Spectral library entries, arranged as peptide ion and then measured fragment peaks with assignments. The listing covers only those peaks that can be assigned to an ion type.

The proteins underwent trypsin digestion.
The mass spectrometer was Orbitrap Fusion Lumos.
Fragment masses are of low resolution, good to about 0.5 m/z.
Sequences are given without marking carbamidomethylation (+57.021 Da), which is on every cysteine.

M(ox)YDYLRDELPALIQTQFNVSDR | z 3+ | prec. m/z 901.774
136.13   37 (imm. Y); 175.08   78 (y1)
272.15   24 (y2-H2O); 290.13   17 (y2)
311.17   19 (b2); 377.22   64 (y3)
426.27   20 (b3); 476.27   22 (y4)
551.64   18 (b8(2+)); 590.29   46 (y5)
591.33   23 (y5 iso1); 608.55   52 (b9(2+))
657.09   60 (b10(2+)); 692.45   44 (b11(2+))
737.37   78 (y6); 865.40   51 (y7)
966.44   100 (y8); 1076.55   24 (y9-H2O)
1077.51   37 (y9-NH3); 1078.47   26 (y9-NH3 iso1)
1094.50   59 (y9); 1102.44   34 (b8)
1207.60   20 (y10); 1215.50   44 (b9)
1216.49   42 (b9 iso1)
Match probability: 99%

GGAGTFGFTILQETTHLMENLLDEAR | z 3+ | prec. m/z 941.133
120.12   39 (imm. F); 175.12   30 (y1)
186.14   27 (b3); 243.11   30 (b4)
246.11   22 (y2); 316.17   17 (a5)
326.12   66 (b5-H2O); 344.24   28 (b5)
375.22   72 (y3); 473.23   67 (b6-H2O or y4-NH3)
490.20   27 (y4); 530.32   18 (b7-H2O)
548.19   20 (b7); 671.05   22 (y11(2+))
677.31   28 (b8-H2O); 830.57   29 (y7)
836.52   20 (y14(2+)); 900.78   33 (y15(2+))
935.32   23 (parent-H2O(3+)); 957.10   100 (y16(2+))
959.51   27 (y8); 1013.73   24 (y17(2+))
1064.51   68 (y18(2+)); 1090.49   45 (y9)
1091.60   21 (y9 iso1); 1137.86   32 (y19(2+))
1166.29   85 (y20(2+)); 1203.59   29 (y10)
1239.54   31 (y21(2+))
Match probability: 99%

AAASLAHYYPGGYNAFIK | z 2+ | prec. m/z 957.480
110.22   47 (imm. H); 120.13   60 (imm. F)
129.22   58 (y1-H2O); 136.09   41 (imm. Y)
143.06   32 (b2); 147.07   59 (y1)
214.14   25 (b3); 260.18   60 (y2)
273.24   23 (a4); 283.19   45 (b4-H2O)
301.18   65 (b4); 386.25   27 (a5)
396.28   56 (b5-H2O); 407.39   53 (y3)
414.38   30 (b5); 468.30   21 (b6-NH3)
478.39   32 (y4); 485.33   36 (b6)
594.35   35 (a7); 622.40   77 (b7)
623.34   34 (b7 iso1); 757.47   28 (a8)
785.47   80 (b8); 948.55   94 (parent-H2O(2+))
966.51   100 (y9); 1129.66   34 (y10)
1292.72   20 (y11)
Match probability: 99%

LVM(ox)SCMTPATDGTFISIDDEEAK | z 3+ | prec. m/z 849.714
120.13   88 (imm. F); 129.12   35 (y1-H2O)
147.12   28 (y1); 185.28   33 (a2)
213.23   25 (b2); 218.19   27 (y2)
329.23   17 (y3-H2O); 360.11   33 (b3)
458.28   16 (y4-H2O); 476.34   22 (y4)
589.36   19 (b5-H2O); 591.32   28 (y5)
706.35   44 (y6); 819.39   38 (y7)
821.43   26 (b15(2+) or b7-H2O); 839.44   37 (b7)
906.44   100 (y8); 1019.48   44 (y9)
1166.67   23 (y10)
Match probability: 90%
Not ruled out: LVMSCM(ox)TPATDGTFISIDDEEAK [10%]